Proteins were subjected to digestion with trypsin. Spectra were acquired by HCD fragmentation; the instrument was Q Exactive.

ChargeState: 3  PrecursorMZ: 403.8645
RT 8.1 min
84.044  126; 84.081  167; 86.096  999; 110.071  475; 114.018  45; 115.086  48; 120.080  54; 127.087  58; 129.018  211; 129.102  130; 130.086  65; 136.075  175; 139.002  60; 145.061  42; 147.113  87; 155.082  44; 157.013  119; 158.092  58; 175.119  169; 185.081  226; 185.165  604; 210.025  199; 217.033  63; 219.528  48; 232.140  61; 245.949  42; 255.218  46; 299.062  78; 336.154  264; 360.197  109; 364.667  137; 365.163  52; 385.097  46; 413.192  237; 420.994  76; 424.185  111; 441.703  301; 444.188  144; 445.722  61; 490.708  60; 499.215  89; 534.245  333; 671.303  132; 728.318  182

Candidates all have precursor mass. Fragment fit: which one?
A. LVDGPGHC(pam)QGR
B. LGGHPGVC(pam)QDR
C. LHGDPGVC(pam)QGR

A; LVDGPGHC(pam)QGR.

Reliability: 0.90
Fragment annotation:
* 175.119 = y1
* 232.140 = y2
* 360.197 = y3
* 534.245 = y4
* 671.303 = y5
* 336.154 = y5++
* 728.318 = y6
* 364.667 = y6++
* 413.192 = y7++
* 441.703 = y8++
* 499.215 = y9++
* 158.092 = y1-NH3
* 490.708 = y9-NH3++
* 185.165 = a2
* 127.087 = int GP-CO
* 155.082 = int GP
* 84.044 = imm. Q-NH3
* 86.096 = imm. L/I
* 110.071 = imm. H